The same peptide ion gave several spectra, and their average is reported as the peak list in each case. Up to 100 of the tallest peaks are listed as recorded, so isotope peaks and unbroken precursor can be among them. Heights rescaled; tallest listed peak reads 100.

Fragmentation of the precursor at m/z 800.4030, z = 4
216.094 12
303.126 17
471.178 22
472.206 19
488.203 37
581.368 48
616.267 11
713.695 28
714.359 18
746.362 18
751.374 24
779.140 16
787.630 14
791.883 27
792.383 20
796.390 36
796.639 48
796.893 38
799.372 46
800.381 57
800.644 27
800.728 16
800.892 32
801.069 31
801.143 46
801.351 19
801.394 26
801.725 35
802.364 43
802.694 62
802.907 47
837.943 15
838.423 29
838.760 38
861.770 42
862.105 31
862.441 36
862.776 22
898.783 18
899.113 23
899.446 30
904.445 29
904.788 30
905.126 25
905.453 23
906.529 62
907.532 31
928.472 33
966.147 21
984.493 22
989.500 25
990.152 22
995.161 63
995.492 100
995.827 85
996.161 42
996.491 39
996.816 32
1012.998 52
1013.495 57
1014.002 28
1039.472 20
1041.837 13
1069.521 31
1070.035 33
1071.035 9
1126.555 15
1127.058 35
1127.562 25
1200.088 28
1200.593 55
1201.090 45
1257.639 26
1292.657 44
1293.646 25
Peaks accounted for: 581.368 [y5], 906.529 [y8], 984.493 [y17(2+)], 1012.998 [y18(2+)], 1069.521 [y19(2+)], 1126.555 [y20(2+)], 751.374 [y20(3+)], 1200.088 [y21(2+)], 861.770 [y23(3+)], 904.445 [y24(3+)], 966.147 [y26(3+)], 995.161 [y27(3+)], 216.094 [b2], 303.126 [b3], 488.203 [b5], 616.267 [b6], 471.178 [b5-NH3], 800.381 [p(4+)], 800.644 [p(4+)+i], 800.892 [p(4+)+2i], 801.143 [p(4+)+3i], 862.105 [y23(3+)+i], 862.441 [y23(3+)+2i], 862.776 [y23(3+)+3i], 904.788 [y24(3+)+i], 905.126 [y24(3+)+2i], 905.453 [y24(3+)+3i], 907.532 [y8+i], 995.492 [y27(3+)+i], 995.827 [y27(3+)+2i], 996.161 [y27(3+)+3i], 1013.495 [y18(2+)+i], 1014.002 [y18(2+)+2i], 1070.035 [y19(2+)+i], 1127.058 [y20(2+)+i], 1127.562 [y20(2+)+2i], 1200.593 [y21(2+)+i], 1201.090 [y21(2+)+2i]
Candidate sequences:
* SQSNAQAIFNLGYMHEHGHGLPLDLHLAK	0.90
Molecular formula: C142H216N42O41S | Calculated monoisotopic mass: 3197.5829 Da | Order not fixed by the main ion series: S1-Q2, N4-A5, A7-I8, Y13-L21, P22-D24, L25-K29

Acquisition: The origin of the sample is Zea mays. Spectra were acquired by CID fragmentation.